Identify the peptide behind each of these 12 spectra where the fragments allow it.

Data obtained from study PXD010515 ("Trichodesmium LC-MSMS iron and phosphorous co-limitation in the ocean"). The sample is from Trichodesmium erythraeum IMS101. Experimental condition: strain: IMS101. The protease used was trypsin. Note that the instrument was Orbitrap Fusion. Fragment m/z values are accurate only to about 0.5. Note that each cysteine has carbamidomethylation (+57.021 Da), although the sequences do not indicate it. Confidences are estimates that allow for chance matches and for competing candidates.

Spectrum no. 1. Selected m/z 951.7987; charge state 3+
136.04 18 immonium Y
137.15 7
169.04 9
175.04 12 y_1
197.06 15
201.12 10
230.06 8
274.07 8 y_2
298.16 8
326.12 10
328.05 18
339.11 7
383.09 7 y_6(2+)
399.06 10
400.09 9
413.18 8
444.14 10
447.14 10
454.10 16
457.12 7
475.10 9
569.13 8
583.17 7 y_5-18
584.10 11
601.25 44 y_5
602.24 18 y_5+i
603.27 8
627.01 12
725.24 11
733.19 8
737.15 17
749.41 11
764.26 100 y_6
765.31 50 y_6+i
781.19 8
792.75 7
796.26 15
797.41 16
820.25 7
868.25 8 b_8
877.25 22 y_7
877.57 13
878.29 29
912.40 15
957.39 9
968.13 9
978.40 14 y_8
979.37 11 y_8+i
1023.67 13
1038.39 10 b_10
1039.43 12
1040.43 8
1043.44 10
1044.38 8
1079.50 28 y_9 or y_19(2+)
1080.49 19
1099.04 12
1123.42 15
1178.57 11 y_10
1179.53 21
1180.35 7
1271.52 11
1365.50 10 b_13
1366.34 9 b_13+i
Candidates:
- LEPVEQDGVAPDDFYVTTIYPTEVR | very likely

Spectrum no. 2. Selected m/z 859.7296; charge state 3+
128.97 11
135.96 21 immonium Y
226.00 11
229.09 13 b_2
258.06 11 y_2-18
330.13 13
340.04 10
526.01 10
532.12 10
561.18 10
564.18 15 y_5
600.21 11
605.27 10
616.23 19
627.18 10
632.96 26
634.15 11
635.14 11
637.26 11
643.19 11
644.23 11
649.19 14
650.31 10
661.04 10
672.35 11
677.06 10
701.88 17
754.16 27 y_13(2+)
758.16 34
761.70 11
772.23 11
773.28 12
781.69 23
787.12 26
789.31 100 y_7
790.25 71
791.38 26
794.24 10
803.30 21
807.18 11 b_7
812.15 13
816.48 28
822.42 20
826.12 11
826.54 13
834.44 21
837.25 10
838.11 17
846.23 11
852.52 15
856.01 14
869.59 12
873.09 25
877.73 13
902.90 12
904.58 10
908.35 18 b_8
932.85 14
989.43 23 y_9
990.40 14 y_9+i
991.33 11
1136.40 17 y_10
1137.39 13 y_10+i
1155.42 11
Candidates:
- NNSFNTETYQEIFSLPQNSSEK | very likely

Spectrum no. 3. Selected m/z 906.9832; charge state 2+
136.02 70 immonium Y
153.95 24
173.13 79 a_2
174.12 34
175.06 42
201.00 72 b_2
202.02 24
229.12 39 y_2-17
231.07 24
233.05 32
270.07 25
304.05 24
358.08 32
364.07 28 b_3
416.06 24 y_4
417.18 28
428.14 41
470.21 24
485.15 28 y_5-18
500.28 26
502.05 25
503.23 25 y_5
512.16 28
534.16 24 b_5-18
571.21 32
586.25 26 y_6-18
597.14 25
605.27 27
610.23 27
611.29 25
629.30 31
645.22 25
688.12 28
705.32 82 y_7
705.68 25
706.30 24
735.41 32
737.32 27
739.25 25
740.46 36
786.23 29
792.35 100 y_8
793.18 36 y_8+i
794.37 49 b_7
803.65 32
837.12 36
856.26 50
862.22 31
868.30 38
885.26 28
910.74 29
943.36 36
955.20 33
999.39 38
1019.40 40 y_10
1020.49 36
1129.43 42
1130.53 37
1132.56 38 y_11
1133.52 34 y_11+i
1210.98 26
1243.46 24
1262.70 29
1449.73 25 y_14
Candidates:
- SLYSTELNISTTSGIVK | near certain

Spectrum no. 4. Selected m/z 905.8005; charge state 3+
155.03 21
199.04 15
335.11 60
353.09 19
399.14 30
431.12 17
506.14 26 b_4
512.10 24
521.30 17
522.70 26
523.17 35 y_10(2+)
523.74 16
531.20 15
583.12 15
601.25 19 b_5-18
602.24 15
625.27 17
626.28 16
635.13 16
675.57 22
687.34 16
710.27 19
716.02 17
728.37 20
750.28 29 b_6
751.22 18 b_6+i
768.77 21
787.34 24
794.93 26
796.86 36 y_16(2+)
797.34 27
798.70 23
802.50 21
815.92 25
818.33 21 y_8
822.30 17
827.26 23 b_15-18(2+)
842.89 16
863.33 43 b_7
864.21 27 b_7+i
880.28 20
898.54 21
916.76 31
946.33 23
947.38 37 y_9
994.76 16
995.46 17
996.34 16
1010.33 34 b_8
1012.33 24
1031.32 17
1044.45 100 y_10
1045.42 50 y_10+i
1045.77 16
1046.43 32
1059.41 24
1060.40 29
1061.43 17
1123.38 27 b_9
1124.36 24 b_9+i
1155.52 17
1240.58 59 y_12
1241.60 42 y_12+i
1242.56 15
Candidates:
- M(ox)DDKLMLM(ox)IPGPTPVPETALLAMAK | likely
- MDDKLM(ox)LM(ox)IPGPTPVPETALLAMAK | long shot

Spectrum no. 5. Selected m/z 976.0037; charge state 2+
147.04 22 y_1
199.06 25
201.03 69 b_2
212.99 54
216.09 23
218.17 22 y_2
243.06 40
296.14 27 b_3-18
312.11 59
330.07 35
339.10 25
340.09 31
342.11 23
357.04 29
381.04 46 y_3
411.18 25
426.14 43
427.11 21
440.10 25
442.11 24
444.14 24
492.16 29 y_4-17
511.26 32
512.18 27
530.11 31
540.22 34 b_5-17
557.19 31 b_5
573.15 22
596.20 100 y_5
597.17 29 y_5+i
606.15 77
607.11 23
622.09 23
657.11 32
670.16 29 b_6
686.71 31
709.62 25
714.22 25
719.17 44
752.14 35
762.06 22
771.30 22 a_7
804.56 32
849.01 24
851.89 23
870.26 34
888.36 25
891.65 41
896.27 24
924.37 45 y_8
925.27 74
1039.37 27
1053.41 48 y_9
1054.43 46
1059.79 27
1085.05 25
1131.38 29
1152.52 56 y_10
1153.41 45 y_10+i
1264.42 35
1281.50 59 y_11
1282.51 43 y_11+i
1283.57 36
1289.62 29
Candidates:
- ISLENLEVESQISQYAK | near certain

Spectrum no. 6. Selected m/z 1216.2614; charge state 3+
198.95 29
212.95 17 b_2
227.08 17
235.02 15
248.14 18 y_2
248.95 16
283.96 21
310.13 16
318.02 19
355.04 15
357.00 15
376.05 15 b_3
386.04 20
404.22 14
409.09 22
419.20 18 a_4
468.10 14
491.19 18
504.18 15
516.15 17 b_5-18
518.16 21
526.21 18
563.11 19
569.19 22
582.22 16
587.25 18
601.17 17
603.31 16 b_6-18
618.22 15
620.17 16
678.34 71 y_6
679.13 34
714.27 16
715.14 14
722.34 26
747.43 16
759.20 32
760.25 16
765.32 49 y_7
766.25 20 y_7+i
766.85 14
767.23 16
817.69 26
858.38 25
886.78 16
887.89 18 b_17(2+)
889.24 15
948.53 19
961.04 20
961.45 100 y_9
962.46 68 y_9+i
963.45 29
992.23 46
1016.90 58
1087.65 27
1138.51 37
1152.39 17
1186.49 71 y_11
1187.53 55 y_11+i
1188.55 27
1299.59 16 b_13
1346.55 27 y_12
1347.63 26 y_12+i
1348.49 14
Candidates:
- LVYASSSSVYGNAETFPTPETVCPQPVSPYGITK | very likely

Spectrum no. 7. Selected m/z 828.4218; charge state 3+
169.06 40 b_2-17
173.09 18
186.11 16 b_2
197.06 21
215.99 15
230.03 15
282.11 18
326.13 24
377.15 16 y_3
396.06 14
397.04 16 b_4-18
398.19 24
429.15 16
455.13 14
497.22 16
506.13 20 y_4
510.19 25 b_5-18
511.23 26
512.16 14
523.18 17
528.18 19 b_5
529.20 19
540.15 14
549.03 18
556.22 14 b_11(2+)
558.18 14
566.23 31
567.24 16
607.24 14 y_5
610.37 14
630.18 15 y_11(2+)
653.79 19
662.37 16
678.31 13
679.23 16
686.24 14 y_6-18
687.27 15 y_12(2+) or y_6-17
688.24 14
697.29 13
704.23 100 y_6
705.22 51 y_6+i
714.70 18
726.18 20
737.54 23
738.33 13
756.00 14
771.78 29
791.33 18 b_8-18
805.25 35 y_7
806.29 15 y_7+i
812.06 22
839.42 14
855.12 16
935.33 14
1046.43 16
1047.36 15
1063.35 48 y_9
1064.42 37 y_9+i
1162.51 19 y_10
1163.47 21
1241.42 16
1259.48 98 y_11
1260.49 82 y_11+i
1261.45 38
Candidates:
- ANTQLPLANTSLPVEETPTETEK | near certain

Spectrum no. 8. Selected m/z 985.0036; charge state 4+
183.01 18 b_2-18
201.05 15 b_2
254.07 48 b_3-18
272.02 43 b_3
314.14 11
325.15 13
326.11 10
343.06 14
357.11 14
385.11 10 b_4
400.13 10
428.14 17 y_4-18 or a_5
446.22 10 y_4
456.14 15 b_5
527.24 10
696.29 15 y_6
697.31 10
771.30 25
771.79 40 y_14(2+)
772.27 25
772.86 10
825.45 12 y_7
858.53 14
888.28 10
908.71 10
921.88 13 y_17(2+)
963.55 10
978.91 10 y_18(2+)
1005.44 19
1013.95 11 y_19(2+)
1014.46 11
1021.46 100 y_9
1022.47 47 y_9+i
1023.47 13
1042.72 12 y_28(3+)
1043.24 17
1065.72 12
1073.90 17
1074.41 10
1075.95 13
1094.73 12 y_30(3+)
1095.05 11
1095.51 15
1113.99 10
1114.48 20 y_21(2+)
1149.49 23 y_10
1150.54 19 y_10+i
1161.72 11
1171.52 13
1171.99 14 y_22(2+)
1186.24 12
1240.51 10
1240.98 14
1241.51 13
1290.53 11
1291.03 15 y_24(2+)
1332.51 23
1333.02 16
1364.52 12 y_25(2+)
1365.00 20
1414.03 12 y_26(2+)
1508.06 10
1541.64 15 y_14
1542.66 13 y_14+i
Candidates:
- LSALAEAGVIWVM(ox)THDSIALGEDGPTHQPVEHIASLR | near certain

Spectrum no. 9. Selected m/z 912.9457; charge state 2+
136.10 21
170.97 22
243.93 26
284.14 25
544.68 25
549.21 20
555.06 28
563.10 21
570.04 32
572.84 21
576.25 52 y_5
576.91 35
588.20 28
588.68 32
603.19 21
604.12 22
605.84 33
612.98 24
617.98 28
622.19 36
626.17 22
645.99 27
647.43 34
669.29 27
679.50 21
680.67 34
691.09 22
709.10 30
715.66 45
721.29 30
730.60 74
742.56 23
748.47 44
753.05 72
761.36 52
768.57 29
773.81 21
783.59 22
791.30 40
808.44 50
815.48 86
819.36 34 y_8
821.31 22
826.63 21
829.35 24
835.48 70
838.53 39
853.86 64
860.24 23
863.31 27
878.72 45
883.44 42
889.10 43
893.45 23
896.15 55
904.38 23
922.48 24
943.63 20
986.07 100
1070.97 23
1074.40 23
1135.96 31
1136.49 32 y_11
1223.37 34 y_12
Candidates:
- ALTSQTSGEMSGVGMQLK | very likely

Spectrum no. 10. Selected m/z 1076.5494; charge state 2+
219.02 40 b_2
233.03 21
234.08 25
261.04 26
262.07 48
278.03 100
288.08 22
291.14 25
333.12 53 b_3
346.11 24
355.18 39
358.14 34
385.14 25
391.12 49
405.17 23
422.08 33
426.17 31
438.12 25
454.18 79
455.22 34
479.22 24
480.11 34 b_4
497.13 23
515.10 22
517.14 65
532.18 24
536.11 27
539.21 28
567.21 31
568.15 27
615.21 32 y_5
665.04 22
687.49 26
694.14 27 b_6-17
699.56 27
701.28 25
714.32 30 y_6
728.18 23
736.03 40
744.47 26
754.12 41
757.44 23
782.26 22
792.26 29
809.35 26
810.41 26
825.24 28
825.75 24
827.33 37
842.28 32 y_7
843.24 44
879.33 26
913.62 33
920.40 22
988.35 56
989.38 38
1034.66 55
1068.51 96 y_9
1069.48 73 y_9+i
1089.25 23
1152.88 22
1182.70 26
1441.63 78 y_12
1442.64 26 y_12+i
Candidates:
- AFNFCAPYLPEQVLNQIK | very likely

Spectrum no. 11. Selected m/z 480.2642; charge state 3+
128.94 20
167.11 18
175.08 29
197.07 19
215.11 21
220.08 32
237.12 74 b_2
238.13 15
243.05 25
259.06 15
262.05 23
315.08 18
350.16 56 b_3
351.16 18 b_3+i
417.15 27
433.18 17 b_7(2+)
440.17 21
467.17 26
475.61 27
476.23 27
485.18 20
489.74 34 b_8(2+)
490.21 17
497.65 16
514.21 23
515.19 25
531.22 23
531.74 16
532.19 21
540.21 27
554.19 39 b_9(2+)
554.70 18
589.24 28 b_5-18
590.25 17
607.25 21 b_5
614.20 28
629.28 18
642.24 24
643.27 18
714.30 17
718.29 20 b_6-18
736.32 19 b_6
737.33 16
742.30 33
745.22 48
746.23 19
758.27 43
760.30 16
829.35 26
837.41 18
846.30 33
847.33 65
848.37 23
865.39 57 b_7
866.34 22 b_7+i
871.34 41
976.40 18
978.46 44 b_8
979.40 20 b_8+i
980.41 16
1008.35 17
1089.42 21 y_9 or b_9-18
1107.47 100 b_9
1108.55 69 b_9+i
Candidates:
- VHLKEEELEIIS | near certain

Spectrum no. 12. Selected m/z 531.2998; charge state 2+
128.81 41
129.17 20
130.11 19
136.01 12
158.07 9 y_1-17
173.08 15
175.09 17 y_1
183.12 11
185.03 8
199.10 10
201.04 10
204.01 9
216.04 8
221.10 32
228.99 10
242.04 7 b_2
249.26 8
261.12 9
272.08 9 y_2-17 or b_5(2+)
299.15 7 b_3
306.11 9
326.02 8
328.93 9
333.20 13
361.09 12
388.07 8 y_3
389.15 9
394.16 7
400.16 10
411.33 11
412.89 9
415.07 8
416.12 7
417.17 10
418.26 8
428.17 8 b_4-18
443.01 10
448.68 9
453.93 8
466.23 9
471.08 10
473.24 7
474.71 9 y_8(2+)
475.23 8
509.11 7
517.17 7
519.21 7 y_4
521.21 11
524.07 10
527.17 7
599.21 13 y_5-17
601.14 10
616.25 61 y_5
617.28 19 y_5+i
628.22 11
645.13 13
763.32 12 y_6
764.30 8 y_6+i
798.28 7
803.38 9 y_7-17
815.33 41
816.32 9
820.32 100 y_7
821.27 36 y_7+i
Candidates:
- LKGFPMVNR | near certain